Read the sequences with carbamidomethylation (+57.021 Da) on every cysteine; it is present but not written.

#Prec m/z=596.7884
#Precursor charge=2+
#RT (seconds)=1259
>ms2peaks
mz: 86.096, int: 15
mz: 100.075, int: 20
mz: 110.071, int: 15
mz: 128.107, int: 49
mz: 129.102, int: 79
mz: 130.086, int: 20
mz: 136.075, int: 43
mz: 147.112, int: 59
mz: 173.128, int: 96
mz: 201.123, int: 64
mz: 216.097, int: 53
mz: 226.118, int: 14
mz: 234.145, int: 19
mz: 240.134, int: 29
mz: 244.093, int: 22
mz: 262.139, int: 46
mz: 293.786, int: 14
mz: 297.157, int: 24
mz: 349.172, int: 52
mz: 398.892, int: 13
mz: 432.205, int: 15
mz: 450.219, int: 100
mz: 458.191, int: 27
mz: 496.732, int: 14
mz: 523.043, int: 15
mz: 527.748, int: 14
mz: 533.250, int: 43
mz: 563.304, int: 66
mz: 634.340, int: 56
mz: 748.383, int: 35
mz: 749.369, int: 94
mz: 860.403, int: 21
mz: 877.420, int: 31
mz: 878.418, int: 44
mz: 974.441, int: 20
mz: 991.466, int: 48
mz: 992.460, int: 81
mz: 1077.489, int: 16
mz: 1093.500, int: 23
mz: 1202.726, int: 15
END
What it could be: {"VTNES[Formyl]AITSDK": 0.90}
Mods: formylation on S5
Formula: C48H81N13O22
Theoretical neutral mass: 1191.5619 Da
Matched intensity: 70%
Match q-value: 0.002
Ion assignments: 86.096 (immonium L/I), 129.102 (y1-H2O), 130.086 (y1-NH3), 147.112 (y1), 173.128 (a2), 201.123 (b2), 216.097 (int. TN), 244.093 (int. NE), 262.139 (y2), 297.157 (b3-H2O), 349.172 (y3), 432.205 (y4-H2O), 450.219 (y4), 496.732 (y9^2), 563.304 (y5), 634.340 (y6), 749.369 (y7), 860.403 (y8-H2O), 878.418 (y8), 974.441 (y9-H2O), 992.460 (y9), 1093.500 (y10)

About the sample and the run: Sample organism: Prevotella intermedia ATCC 25611 = DSM 20706. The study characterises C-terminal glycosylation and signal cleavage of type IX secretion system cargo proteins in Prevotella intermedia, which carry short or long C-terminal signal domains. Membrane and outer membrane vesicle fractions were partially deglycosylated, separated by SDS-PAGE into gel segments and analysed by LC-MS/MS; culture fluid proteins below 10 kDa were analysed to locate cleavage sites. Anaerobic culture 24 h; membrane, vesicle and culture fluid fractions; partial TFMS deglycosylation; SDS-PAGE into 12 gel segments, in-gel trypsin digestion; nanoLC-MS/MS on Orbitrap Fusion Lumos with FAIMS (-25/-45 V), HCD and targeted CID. For digestion, trypsin was used. What were the spectra measured on? Orbitrap Fusion Lumos.